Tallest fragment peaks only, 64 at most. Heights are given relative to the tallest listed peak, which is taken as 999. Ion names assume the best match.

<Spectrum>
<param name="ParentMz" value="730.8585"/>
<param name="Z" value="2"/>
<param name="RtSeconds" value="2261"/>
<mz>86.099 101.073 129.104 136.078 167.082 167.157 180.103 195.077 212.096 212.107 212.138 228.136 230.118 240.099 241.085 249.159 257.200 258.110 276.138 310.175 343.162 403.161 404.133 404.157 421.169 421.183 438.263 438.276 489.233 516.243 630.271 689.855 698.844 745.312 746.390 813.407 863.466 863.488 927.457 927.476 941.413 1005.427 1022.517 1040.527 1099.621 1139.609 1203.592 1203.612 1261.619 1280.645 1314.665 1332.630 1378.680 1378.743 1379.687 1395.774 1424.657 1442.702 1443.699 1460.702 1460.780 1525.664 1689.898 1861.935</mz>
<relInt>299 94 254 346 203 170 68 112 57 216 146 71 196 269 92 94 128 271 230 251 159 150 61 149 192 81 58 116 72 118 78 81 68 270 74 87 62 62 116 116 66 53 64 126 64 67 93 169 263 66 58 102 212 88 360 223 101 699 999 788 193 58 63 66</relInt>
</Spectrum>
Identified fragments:
  310.175 y(2)
  438.276 y(3)
  813.407 y(6)
  927.457 y(7)
  1040.527 y(8)
  1203.612 y(9)
  1332.630 y(10)
  258.110 b(2)
  421.169 b(3)
  1022.517 y(8)-H2O
  1139.609 y(9)-CH4SO
  1314.665 y(10)-H2O
  240.099 b(2)-H2O
  241.085 b(2)-NH3
  403.161 b(3)-H2O
  516.243 b(4)-H2O
  745.312 b(6)-H2O
  1005.427 b(8)-H2O
  1261.619 b(10)-H2O
  230.118 a(2)
  1460.702 precursor
  343.162 internal-LND
  86.099 Imm-L/I
  136.078 Imm-Y
Putative IDs:
  QEYLNDLM[+15.9949]KKY	high
Mods: oxidation on M8
Molecular formula: C65H101N15O21S
Theoretical neutral mass: 1459.7017 Da
Share of listed intensity explained: 43%
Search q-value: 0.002
Stretches of unproven order: D6-M8, K10-Y11

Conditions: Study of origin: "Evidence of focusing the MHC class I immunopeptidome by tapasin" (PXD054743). organism=Homo sapiens. The study asks whether the peptide-editing chaperone tapasin focuses the MHC class I peptide repertoire toward high-affinity ligands. MHC class I peptides were eluted from 721.220 cells engineered to express tapasin and one of three closely related allomorphs: HLA-B*44:02 (tapasin dependent), HLA-B*44:05 (tapasin independent) or HLA-B*44:05 W147A (tapasin dependent). The peptides of each line were fractionated into pools and analysed by mass spectrometry. Conditions of this sample: strain: LCL 721.220; material: B-lymphoblast cell line; genotype: HLA-B*44:02 with tapasin; extract: MHC class I immunoaffinity purified peptides, acid eluted; fraction: 1. Prep note: protease digestion skipped. Instrument of acquisition: TripleTOF 5600.